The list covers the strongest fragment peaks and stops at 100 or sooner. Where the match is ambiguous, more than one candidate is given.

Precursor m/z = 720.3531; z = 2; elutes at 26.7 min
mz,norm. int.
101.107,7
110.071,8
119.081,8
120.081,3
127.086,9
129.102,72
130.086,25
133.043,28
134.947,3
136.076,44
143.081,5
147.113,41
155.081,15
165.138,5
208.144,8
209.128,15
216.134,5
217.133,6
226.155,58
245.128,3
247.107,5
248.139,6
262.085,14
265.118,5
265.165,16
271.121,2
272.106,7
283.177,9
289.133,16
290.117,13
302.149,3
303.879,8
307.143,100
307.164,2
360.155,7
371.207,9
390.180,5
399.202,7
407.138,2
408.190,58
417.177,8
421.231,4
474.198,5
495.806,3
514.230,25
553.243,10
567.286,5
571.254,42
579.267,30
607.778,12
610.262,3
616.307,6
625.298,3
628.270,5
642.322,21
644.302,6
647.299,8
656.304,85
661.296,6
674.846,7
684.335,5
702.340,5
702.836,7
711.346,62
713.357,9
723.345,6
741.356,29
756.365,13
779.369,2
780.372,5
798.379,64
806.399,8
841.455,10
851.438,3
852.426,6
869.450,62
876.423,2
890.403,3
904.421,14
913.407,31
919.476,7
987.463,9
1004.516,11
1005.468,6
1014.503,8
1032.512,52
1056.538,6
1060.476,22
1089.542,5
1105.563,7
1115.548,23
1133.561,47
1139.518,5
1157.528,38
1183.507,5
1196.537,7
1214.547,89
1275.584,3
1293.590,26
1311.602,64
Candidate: KPGPFDGGIYTC(cam)K
Certainty: confident, 99%
Modifications: carbamidomethylation on C12
Formula: C65H98N16O19S
Explained intensity: 88%
Backbone bonds with an ion: 12 of 12
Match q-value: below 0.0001
From protein: Myosin-binding protein H-like (MYBPHL, A2RUH7)
Protein positions: 322-334
Species: Homo sapiens
Precursor neutral mass: 1438.692 Da
What each peak is: {"y(1)": 147.11, "y(2)": 307.14, "y(3)": 408.19, "y(4)": 571.25, "y(5)": 684.34, "y(6)": 741.36, "y(7)": 798.38, "y(8)": 913.41, "y(9)": 1060.48, "y(10)": 1157.53, "y(10)²⁺": 579.27, "y(11)": 1214.55, "y(11)²⁺": 607.78, "y(12)": 1311.60, "y(12)²⁺": 656.30, "b(2)": 226.16, "b(3)": 283.18, "b(6)": 642.32, "b(8)": 756.37, "b(9)": 869.45, "b(10)": 1032.51, "b(11)": 1133.56, "b(11)²⁺": 567.29, "b(12)": 1293.59, "b(12)²⁺": 647.30, "y(1)-H2O": 129.10, "y(1)-NH3": 130.09, "y(2)-H2O": 289.13, "y(2)-NH3": 290.12, "y(3)-H2O": 390.18, "y(4)-H2O": 553.24, "y(6)-H2O": 723.35, "y(7)-H2O": 780.37, "y(10)-H2O": 1139.52, "y(11)-H2O": 1196.54, "b(2)-H2O": 208.14, "b(2)-NH3": 209.13, "b(3)-H2O": 265.17, "b(6)-NH3": 625.30, "b(9)-H2O": 851.44, "b(9)-NH3": 852.43, "b(10)-H2O": 1014.50, "b(11)-H2O": 1115.55, "b(12)-H2O": 1275.58, "a(1)": 101.11, "a(9)": 841.46, "a(10)": 1004.52, "a(11)": 1105.56, "p-H2O²⁺": 711.35, "internal PG-CO": 127.09, "internal PG": 155.08, "internal PF-CO": 217.13, "internal PF": 245.13, "internal YT-H2O": 247.11, "internal TC(cam)": 262.09, "internal YT": 265.12, "internal GPF": 302.15, "internal PFD": 360.16, "internal PGPF": 399.20, "internal GPFD": 417.18, "internal PFDGG": 474.20, "internal PGPFD": 514.23, "Imm-F": 120.08, "Imm-C(cam)": 133.04, "Imm-Y": 136.08}

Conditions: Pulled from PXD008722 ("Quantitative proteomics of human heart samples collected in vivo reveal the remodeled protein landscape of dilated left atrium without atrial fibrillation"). Biological source: Homo sapiens. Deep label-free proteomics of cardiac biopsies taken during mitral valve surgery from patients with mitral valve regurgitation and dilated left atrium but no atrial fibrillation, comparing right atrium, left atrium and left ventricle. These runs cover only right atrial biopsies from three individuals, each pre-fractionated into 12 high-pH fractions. Sample conditions: material: right atrium biopsy; clinical group: mitral valve regurgitation; fraction: 6. Protease: trypsin. Acquisition details: instrument Q Exactive, fragmentation HCD.